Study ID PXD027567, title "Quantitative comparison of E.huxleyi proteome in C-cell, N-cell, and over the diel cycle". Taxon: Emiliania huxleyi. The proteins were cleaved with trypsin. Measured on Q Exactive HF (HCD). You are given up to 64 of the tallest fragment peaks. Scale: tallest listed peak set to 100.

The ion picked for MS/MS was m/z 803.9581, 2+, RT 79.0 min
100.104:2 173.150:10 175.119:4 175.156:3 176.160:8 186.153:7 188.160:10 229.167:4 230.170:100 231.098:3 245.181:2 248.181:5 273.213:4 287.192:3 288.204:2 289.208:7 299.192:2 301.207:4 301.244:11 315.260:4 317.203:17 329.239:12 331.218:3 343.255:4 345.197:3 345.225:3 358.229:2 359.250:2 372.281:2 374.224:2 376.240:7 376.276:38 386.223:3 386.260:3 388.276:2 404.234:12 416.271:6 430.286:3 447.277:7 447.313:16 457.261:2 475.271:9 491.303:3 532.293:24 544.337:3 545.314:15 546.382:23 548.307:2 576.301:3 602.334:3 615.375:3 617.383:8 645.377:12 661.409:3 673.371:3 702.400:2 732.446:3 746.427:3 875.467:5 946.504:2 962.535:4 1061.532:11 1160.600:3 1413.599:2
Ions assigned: y1 376.276; y2 447.313; y3 546.382; y4 661.409; y5 732.446; y7 962.535; b1 317.203; b2 404.234; b3 475.271; b4 532.293; b5 645.377; b6 746.427; b7 875.467; b8 946.504; b9 1061.532; b10 1160.600; y1-NH3 359.250; y2-NH3 430.286; b2-H2O 386.223; b3-H2O 457.261; a1 289.208; a2 376.240; a3 447.277; a5 617.383; internal-TE 231.098; tag ion 230.170
Top candidate: [TMT6plex]-SSAGITEADVAK[TMT6plex]
Chance of being right: 99%
Molecular formula: C63[13C]8H121N15[15N]2O24
Precursor mass error: +2.3 ppm
Taxon: Emiliania huxleyi
Measured neutral mass: 1605.902 Da